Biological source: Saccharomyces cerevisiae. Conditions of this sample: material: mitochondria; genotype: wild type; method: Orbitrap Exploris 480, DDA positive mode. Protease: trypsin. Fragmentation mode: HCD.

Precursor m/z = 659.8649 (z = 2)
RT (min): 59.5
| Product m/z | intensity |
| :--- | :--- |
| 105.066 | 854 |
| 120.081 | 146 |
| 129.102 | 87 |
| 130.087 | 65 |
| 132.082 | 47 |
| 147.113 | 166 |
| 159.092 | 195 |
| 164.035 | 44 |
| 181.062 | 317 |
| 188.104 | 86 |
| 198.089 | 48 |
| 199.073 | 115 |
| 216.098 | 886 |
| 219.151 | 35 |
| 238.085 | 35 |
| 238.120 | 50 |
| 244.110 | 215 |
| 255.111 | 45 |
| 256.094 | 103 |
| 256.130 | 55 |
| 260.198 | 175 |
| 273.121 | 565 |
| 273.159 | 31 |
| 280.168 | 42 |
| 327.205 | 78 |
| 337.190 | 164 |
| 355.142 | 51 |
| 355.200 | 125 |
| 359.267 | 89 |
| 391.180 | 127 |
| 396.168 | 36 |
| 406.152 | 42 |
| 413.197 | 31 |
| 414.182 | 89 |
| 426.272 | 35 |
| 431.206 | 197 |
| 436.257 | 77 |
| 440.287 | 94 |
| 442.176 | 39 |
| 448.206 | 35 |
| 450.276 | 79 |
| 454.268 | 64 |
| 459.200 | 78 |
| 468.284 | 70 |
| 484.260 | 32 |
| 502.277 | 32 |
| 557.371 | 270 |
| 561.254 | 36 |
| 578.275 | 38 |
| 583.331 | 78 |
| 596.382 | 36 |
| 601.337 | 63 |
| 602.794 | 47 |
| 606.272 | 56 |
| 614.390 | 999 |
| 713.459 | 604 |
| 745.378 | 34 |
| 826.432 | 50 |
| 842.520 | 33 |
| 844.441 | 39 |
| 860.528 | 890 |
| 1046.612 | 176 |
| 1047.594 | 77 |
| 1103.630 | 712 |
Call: SQGWFVGPTVIK
Probability: 0.99
Mods: none
Precursor error: +5.4 ppm
Share of listed intensity explained: 72%
Bonds covered: 9 of 11
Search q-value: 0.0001
From protein: Delta-1-pyrroline-5-carboxylate dehydrogenase, mitochondrial (PUT2, P07275)
Location: 435-446
Order taken from the database: S1-Q2, P8-T9
Interpreted peaks: 147.113 = y1; 260.198 = y2; 359.267 = y3; 557.371 = y5; 614.390 = y6; 713.459 = y7; 860.528 = y8; 1046.612 = y9; 1103.630 = y10; 216.098 = b2; 273.121 = b3; 459.200 = b4; 606.272 = b5; 129.102 = y1-H2O; 130.087 = y1-NH3; 596.382 = y6-H2O; 842.520 = y8-H2O; 198.089 = b2-H2O; 199.073 = b2-NH3; 255.111 = b3-H2O; 256.094 = b3-NH3; 442.176 = b4-NH3; 188.104 = a2; 431.206 = a4; 578.275 = a5; 238.120 = internal GPT-H2O; 244.110 = internal GW; 256.130 = internal GPT; 355.200 = internal VGPT; 391.180 = internal GWF; 120.081 = immonium F; 159.092 = immonium W